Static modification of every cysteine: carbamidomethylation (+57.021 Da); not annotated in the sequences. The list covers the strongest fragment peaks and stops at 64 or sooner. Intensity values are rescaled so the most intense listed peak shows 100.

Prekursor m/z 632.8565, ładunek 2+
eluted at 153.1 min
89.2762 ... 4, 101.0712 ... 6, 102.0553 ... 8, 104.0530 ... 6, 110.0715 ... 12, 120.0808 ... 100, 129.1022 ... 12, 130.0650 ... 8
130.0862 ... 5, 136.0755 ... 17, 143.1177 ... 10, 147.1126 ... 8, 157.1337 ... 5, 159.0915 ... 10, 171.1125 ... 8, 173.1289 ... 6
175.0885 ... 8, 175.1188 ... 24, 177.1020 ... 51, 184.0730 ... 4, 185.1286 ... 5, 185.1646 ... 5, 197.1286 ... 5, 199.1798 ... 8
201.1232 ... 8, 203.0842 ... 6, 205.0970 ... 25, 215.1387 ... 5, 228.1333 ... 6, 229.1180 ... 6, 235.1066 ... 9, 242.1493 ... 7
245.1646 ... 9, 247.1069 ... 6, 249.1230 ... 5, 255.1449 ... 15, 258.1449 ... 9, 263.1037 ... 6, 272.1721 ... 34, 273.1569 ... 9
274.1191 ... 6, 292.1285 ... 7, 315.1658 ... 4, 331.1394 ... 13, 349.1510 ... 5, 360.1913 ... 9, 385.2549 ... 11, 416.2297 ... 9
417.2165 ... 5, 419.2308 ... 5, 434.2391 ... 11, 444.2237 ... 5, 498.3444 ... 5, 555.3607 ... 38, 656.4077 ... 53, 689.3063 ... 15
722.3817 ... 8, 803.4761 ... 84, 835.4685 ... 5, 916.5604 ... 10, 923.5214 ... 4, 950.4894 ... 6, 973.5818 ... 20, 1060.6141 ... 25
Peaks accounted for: 175.1188: y(1) +R, 272.1721: y(2) +P, 385.2549: y(3) +I, 498.3444: y(4) +L, 555.3607: y(5) +G, 656.4077: y(6) +T, 803.4761: y(7) +F, 916.5604: y(8) +L, 973.5818: y(9) +G, 1060.6141: y(10) +S, 205.0970: b(2) +GF, 292.1285: b(3) +S, 349.1510: b(4) +G, 255.1449: y(2)-17, 274.1191: b(3)-18, 331.1394: b(4)-18, 444.2237: b(5)-18, 177.1020: a(2), 143.1177: GL-28 internal, 171.1125: GL internal, 235.1066: FS internal, 249.1230: FT internal, 258.1449: SGL internal, 419.2308: GLFT internal, 120.0808: immonium F
Top candidate: GFSGLFTGLIPR
Probability correct: 0.99
Calculated monoisotopic mass: 1263.6976 Da; Mass error: +0.7 ppm; Backbone bonds with an ion: 10 of 11; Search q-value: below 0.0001; From protein: Mitochondrial glutathione transporter SLC25A40 (Slc25a40, Q8BGP6)

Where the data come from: In terms of species, the sample is from Mus musculus. Sample details: genotype: wild type. Protease used: trypsin. Acquisition details: instrument Q Exactive Plus, fragmentation HCD.